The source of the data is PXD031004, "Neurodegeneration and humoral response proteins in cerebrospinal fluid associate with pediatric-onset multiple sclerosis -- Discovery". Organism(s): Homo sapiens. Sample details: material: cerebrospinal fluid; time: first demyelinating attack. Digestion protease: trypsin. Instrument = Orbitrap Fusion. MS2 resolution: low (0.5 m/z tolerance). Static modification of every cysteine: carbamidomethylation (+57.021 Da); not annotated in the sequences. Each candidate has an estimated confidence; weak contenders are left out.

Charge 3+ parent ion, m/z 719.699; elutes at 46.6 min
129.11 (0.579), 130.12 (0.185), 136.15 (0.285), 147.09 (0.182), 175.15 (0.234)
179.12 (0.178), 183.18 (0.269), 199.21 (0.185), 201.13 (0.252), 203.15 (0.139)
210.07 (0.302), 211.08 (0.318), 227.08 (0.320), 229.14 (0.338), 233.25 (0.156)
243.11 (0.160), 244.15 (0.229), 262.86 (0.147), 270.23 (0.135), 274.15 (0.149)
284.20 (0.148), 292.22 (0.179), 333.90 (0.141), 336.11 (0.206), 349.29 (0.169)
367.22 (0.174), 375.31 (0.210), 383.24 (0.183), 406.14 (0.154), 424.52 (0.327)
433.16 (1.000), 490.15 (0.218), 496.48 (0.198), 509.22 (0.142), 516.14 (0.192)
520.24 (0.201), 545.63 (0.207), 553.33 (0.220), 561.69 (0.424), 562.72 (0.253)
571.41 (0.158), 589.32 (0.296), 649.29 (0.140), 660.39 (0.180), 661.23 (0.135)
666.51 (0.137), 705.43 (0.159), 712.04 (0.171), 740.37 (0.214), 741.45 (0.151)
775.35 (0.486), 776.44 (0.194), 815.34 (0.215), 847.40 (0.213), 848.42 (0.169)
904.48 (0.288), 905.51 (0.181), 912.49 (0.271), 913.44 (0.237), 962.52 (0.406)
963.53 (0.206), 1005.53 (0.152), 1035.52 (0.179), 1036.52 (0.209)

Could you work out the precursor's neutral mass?
2156.075 Da, the result of (m/z minus 1.00728) times 3.

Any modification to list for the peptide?
Negative.

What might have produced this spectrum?
* ILLQGTPVAQMTEDAVDAER	90%
* FKKCIAVGMAM(+15.99)DLVLDDSK	5%
The fragments do not clearly separate these candidates.

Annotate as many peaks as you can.
  175.15 y1
  375.31 y3
  490.15 y4
  589.32 y5
  660.39 y6
  775.35 y7
  904.48 y8
  1005.53 y9
  227.08 b2
  705.43 b7-H2O
  199.21 a2
  776.44 y7 isotope
  905.51 y8 isotope

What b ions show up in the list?
b2.

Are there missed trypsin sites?
None were missed.